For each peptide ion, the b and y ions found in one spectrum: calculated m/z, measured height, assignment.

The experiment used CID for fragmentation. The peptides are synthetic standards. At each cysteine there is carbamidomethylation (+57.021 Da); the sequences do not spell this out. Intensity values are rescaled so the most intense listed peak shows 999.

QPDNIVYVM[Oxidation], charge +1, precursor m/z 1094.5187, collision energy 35
966.46 | 61 = y8+; 929.47 | 999 = b8+; 869.41 | 39 = y7+; 830.40 | 373 = b7+; 754.38 | 56 = y6+
667.34 | 406 = b6+; 640.34 | 23 = y5+; 568.27 | 129 = b5+; 527.25 | 225 = y4+; 455.19 | 16 = b4+
428.18 | 145 = y3+; 341.15 | 3 = b3+

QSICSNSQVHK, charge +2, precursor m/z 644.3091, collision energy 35
1159.55 | 204 = y10+; 1141.51 | 392 = b10+; 1072.52 | 315 = y9+; 1004.45 | 258 = b9+; 959.44 | 999 = y8+
905.38 | 147 = b8+; 799.41 | 726 = y7+; 712.37 | 444 = y6+; 598.33 | 486 = y5+; 576.24 | 309 = b5+
571.26 | 924 = b10++; 511.30 | 213 = y4+; 489.21 | 315 = b4+; 480.22 | 480 = y8++; 383.24 | 212 = y3+
356.69 | 27 = y6++; 329.18 | 315 = b3+; 284.17 | 478 = y2+; 216.10 | 333 = b2+

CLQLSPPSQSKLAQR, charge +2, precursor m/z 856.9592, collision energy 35
1538.80 | 22 = b14+; 1439.80 | 15 = y13+; 1410.74 | 11 = b13+; 1339.70 | 22 = b12+; 1311.74 | 83 = y12+
1226.62 | 4 = b11+; 1198.65 | 286 = y11+; 1111.62 | 999 = y10+; 1098.52 | 8 = b10+; 1014.57 | 79 = y9+
1011.49 | 18 = b9+; 917.52 | 18 = y8+; 883.43 | 3 = b8+; 830.48 | 24 = y7+; 796.40 | 12 = b7+
720.40 | 58 = y13++; 702.43 | 37 = y6+; 699.35 | 10 = b6+; 670.36 | 8 = b12++; 656.37 | 25 = y12++
615.39 | 17 = y5+; 602.30 | 69 = b5+; 599.83 | 33 = y11++; 556.31 | 133 = y10++; 515.26 | 34 = b4+
507.79 | 8 = y9++; 487.30 | 29 = y4+; 459.26 | 5 = y8++; 402.18 | 104 = b3+; 374.21 | 26 = y3+
303.18 | 12 = y2+; 274.12 | 16 = b2+

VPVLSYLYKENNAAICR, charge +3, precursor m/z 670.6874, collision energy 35
1675.91 | 1 = b15+; 1601.77 | 1 = y13+; 1420.75 | 2 = b12+; 1351.68 | 1 = y11+; 1306.70 | 3 = b11+
1238.59 | 8 = y10+; 1192.66 | 5 = b10+; 1075.53 | 30 = y9+; 1063.62 | 6 = b9+; 955.99 | 271 = y16++
947.44 | 105 = y8+; 935.52 | 61 = b8+; 918.47 | 18 = b16++; 907.47 | 798 = y15++; 857.93 | 999 = y14++
838.46 | 20 = b15++; 818.39 | 71 = y7+; 801.39 | 904 = y13++; 781.91 | 38 = b14++; 772.46 | 77 = b7+
757.87 | 401 = y12++; 746.40 | 48 = b13++; 710.88 | 49 = b12++; 704.35 | 78 = y6+; 676.34 | 88 = y11++
659.38 | 157 = b6+; 619.80 | 279 = y10++; 590.31 | 126 = y5+; 538.27 | 163 = y9++; 532.31 | 11 = b9++
519.27 | 245 = y4+; 496.31 | 52 = b5+; 474.22 | 14 = y8++; 448.23 | 94 = y3+; 409.28 | 74 = b4+
335.15 | 46 = y2+; 296.20 | 74 = b3+; 295.66 | 3 = y5++; 260.14 | 7 = y4++; 197.13 | 51 = b2+

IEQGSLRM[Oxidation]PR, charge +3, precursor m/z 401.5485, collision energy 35
832.45 | 1 = y7+; 784.43 | 1 = b7+; 688.39 | 1 = y5+; 628.33 | 1 = b6+; 575.31 | 1 = y4+
545.28 | 393 = y9++; 515.25 | 2 = b5+; 514.76 | 1 = b9++; 480.76 | 999 = y8++; 466.24 | 2 = b8++
428.21 | 1 = b4+; 419.21 | 2 = y3+; 416.73 | 176 = y7++; 392.72 | 7 = b7++; 388.22 | 6 = y6++
371.19 | 24 = b3+; 344.70 | 4 = y5++; 288.16 | 3 = y4++; 272.17 | 3 = y2+; 243.13 | 186 = b2+
210.11 | 1 = y3++; 175.12 | 6 = y1+

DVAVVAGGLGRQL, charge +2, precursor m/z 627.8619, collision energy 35
1123.62 | 90 = b12+; 1040.62 | 17 = y11+; 995.56 | 656 = b11+; 969.58 | 32 = y10+; 870.52 | 229 = y9+
839.46 | 252 = b10+; 782.44 | 393 = b9+; 771.45 | 236 = y8+; 700.41 | 346 = y7+; 669.36 | 90 = b8+
643.39 | 151 = y6+; 612.34 | 153 = b7+; 586.37 | 78 = y5+; 570.35 | 37 = y12++; 562.31 | 999 = b12++
555.31 | 310 = b6+; 520.81 | 50 = y11++; 498.29 | 475 = b11++; 485.30 | 51 = y10++; 484.28 | 162 = b5+
473.28 | 385 = y4+; 435.76 | 3 = y9++; 416.26 | 218 = y3+; 386.23 | 34 = y8++; 385.21 | 190 = b4+
286.14 | 95 = b3+; 260.16 | 136 = y2+; 215.10 | 32 = b2+

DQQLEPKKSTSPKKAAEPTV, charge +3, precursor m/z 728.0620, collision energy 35
1697.94 | 1 = y16+; 1568.90 | 2 = y15+; 1471.85 | 1 = y14+; 1467.78 | 1 = b13+; 1343.75 | 5 = y13+
1339.69 | 1 = b12+; 1242.63 | 18 = b11+; 1215.66 | 17 = y12+; 1155.60 | 12 = b10+; 1128.63 | 12 = y11+
1054.55 | 7 = b9+; 1034.08 | 21 = y19++; 1033.05 | 24 = b19++; 1027.58 | 30 = y10+; 982.53 | 31 = b18++
970.05 | 218 = y18++; 967.52 | 32 = b8+; 940.55 | 82 = y9+; 934.00 | 999 = b17++; 906.02 | 411 = y17++
869.48 | 75 = b16++; 849.48 | 209 = y16++; 843.49 | 18 = y8+; 833.96 | 18 = b15++; 798.44 | 29 = b14++
784.95 | 282 = y15++; 736.43 | 17 = y14++; 734.39 | 11 = b13++; 711.33 | 27 = b6+; 672.38 | 75 = y13++
621.82 | 21 = b11++; 614.28 | 85 = b5+; 608.33 | 43 = y12++; 587.30 | 14 = y6+; 578.30 | 17 = b10++
564.82 | 17 = y11++; 527.78 | 15 = b9++; 516.27 | 6 = y5+; 514.29 | 20 = y10++; 485.24 | 75 = b4+
484.26 | 10 = b8++; 470.78 | 23 = y9++; 445.23 | 7 = y4+; 422.25 | 6 = y8++; 420.22 | 1 = b7++
372.15 | 100 = b3+; 358.20 | 3 = y7++; 316.19 | 135 = y3+; 244.09 | 65 = b2+; 219.13 | 12 = y2+

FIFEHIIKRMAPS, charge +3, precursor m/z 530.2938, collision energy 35
1052.60 | 1 = y9+; 915.54 | 5 = y8+; 900.50 | 1 = b7+; 802.46 | 23 = y7+; 787.41 | 4 = b6+
742.42 | 3 = b12++; 721.40 | 116 = y12++; 693.89 | 56 = b11++; 689.38 | 13 = y6+; 674.33 | 5 = b5+
664.86 | 999 = y11++; 658.37 | 3 = b10++; 591.33 | 27 = y10++; 561.28 | 7 = y5+; 537.27 | 1 = b4+
458.28 | 13 = y8++; 408.23 | 8 = b3+; 405.18 | 2 = y4+; 401.73 | 5 = y7++; 394.21 | 1 = b6++
345.19 | 3 = y6++; 281.14 | 1 = y5++; 274.14 | 1 = y3+; 261.16 | 62 = b2+; 203.10 | 15 = y2+